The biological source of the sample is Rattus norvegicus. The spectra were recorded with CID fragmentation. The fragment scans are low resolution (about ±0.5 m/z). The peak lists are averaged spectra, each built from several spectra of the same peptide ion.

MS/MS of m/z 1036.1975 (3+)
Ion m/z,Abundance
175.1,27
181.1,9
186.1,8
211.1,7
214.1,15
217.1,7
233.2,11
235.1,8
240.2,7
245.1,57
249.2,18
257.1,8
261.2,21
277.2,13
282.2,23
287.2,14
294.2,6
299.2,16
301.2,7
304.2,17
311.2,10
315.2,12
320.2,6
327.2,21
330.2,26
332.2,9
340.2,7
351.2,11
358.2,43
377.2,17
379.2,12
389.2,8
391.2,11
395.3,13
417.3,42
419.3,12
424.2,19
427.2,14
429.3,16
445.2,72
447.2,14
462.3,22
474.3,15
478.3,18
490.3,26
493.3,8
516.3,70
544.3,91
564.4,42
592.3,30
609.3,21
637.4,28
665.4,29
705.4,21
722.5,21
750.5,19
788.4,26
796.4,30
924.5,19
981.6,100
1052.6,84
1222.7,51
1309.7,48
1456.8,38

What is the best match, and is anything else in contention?
* YIGGVLFPPSYVPM(ox)IFSGLAGQMTFIER	98%

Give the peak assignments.
175.1	y1
249.2	a2
277.2	b2
287.2	y2-NH3
304.2	y2
391.2	b4
417.3	y3
424.2	b8²⁺
462.3	a5
490.3	b5
516.3	b10²⁺
564.4	y4
665.4	y5
722.5	a7
750.5	b7
796.4	y6
924.5	y7
981.6	y8
1052.6	y9
1222.7	y11
1309.7	y12
1456.8	y13

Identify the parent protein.
UDP-glucuronosyltransferase 2B15 (Ugt2b15, P36511), residues 184 to 211.

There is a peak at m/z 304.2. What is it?
The peak at m/z 304.2 is y2: the last 2 residues (ER), charge 1+.